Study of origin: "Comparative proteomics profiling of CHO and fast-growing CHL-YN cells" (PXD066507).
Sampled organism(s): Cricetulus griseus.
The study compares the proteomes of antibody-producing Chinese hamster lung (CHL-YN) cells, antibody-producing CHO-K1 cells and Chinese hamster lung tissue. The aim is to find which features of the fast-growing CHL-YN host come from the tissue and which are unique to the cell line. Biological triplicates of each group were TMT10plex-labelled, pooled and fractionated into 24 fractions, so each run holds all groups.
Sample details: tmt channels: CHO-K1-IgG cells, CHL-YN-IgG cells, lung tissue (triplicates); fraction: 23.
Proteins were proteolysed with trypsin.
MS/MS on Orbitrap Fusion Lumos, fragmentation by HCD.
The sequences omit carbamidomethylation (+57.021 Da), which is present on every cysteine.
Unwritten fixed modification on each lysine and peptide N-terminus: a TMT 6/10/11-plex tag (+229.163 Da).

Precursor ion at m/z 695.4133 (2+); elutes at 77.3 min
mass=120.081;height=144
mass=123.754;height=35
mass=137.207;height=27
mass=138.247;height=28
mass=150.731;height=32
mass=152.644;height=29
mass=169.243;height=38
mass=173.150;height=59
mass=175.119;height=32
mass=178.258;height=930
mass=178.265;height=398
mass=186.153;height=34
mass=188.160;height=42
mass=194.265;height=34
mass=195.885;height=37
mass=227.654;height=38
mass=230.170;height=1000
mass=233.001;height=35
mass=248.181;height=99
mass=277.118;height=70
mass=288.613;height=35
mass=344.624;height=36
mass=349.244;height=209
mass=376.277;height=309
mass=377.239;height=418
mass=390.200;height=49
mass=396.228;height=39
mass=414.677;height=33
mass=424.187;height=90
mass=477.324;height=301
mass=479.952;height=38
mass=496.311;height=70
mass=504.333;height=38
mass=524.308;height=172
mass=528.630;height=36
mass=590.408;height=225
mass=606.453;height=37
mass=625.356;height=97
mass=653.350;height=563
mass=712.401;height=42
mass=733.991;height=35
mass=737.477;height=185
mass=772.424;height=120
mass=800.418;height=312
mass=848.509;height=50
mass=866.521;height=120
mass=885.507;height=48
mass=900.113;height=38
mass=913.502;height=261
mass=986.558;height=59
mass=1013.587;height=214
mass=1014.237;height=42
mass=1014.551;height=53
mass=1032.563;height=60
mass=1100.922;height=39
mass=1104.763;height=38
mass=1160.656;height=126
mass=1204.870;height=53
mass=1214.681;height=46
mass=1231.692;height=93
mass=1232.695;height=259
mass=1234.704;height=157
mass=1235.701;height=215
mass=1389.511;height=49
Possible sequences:
  FFEFLTK - high
PTMs: only the fixed ones
Molecular formula: C64[13C]8H106N10[15N]2O15
Calculated mass: 1388.8110 Da
Mass error: +0.8 ppm
Share of listed intensity explained: 59%
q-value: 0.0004
Neutral mass: 1388.812 Da
Residues whose order the peaks leave open: none
Peak identities:
mass=120.081;height=144 <imm. F>
mass=123.754;height=35 <unassigned>
mass=137.207;height=27 <unassigned>
mass=138.247;height=28 <unassigned>
mass=150.731;height=32 <unassigned>
mass=152.644;height=29 <unassigned>
mass=169.243;height=38 <unassigned>
mass=173.150;height=59 <unassigned>
mass=175.119;height=32 <unassigned>
mass=178.258;height=930 <unassigned>
mass=178.265;height=398 <unassigned>
mass=186.153;height=34 <unassigned>
mass=188.160;height=42 <unassigned>
mass=194.265;height=34 <unassigned>
mass=195.885;height=37 <unassigned>
mass=227.654;height=38 <unassigned>
mass=230.170;height=1000 <intact tag>
mass=233.001;height=35 <unassigned>
mass=248.181;height=99 <unassigned>
mass=277.118;height=70 <internal-FE>
mass=288.613;height=35 <unassigned>
mass=344.624;height=36 <unassigned>
mass=349.244;height=209 <a1>
mass=376.277;height=309 <y1>
mass=377.239;height=418 <b1>
mass=390.200;height=49 <internal-EFL>
mass=396.228;height=39 <unassigned>
mass=414.677;height=33 <unassigned>
mass=424.187;height=90 <internal-FEF>
mass=477.324;height=301 <y2>
mass=479.952;height=38 <unassigned>
mass=496.311;height=70 <a2>
mass=504.333;height=38 <unassigned>
mass=524.308;height=172 <b2>
mass=528.630;height=36 <unassigned>
mass=590.408;height=225 <y3>
mass=606.453;height=37 <unassigned>
mass=625.356;height=97 <a3>
mass=653.350;height=563 <b3>
mass=712.401;height=42 <unassigned>
mass=733.991;height=35 <unassigned>
mass=737.477;height=185 <y4>
mass=772.424;height=120 <a4>
mass=800.418;height=312 <b4>
mass=848.509;height=50 <y5-18>
mass=866.521;height=120 <y5>
mass=885.507;height=48 <a5>
mass=900.113;height=38 <unassigned>
mass=913.502;height=261 <b5>
mass=986.558;height=59 <a6>
mass=1013.587;height=214 <y6>
mass=1014.237;height=42 <unassigned>
mass=1014.551;height=53 <b6>
mass=1032.563;height=60 <unassigned>
mass=1100.922;height=39 <unassigned>
mass=1104.763;height=38 <unassigned>
mass=1160.656;height=126 <unassigned>
mass=1204.870;height=53 <unassigned>
mass=1214.681;height=46 <unassigned>
mass=1231.692;height=93 <unassigned>
mass=1232.695;height=259 <unassigned>
mass=1234.704;height=157 <unassigned>
mass=1235.701;height=215 <unassigned>
mass=1389.511;height=49 <unassigned>